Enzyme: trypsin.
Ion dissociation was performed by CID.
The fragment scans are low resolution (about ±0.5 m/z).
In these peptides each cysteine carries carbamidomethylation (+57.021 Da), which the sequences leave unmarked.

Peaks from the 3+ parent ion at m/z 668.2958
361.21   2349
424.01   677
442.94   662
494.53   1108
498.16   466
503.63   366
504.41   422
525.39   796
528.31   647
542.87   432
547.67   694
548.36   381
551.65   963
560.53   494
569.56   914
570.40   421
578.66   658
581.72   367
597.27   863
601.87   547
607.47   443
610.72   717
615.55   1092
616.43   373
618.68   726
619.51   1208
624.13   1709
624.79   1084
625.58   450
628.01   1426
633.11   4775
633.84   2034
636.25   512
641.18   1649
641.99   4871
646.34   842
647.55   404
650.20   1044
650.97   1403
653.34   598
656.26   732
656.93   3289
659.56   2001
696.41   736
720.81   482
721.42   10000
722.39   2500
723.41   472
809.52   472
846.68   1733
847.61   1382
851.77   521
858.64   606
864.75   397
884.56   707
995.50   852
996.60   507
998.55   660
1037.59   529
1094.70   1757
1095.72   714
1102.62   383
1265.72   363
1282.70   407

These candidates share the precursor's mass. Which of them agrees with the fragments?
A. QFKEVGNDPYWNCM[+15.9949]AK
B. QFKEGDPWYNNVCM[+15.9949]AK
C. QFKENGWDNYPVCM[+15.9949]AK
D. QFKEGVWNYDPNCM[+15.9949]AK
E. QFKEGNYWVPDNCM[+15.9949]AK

Answer C: QFKENGWDNYPVCM[+15.9949]AK.

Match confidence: 0.95
Ions assigned: 525.39 -> y4 | 624.13 -> y5 | 721.42 -> y6 | 361.21 -> y6²⁺ | 998.55 -> y8 | 650.20 -> y10²⁺ | 560.53 -> b9²⁺ | 641.99 -> b10²⁺ | 633.11 -> b10-H2O²⁺ | 551.65 -> b9-H2O²⁺ or b9-NH3²⁺ | 722.39 -> y6 iso1